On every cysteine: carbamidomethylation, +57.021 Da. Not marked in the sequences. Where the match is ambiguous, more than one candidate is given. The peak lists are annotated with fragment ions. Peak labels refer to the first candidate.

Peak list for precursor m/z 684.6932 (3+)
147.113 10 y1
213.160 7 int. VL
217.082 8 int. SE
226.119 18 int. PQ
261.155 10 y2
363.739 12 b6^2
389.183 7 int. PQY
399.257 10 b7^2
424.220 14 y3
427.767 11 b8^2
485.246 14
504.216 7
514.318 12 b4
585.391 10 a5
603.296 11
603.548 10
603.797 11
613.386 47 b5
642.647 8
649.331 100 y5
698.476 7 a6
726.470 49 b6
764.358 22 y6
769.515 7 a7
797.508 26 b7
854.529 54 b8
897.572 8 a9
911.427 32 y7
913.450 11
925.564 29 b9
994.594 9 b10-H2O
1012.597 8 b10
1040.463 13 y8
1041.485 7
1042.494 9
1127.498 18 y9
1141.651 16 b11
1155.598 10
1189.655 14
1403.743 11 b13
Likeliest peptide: RLIMVLAGASEFDPQYNK
Probability: 0.99
Not ruled out: none
Molecular formula: C92H146N24O27S; Calculated monoisotopic mass: 2051.0510 Da; Bond coverage: 13 of 17; Observed mass: 2051.058 Da; Stretches of unproven order: R1-M4, P14-Q15

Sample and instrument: Sample from Homo sapiens. Experimental condition: strain: U2OS; treatment: hydroxyurea; time: 24 h; extract: His10-SUMO-2 conjugate purification (denaturing). Protease: trypsin. Dissociation method: HCD.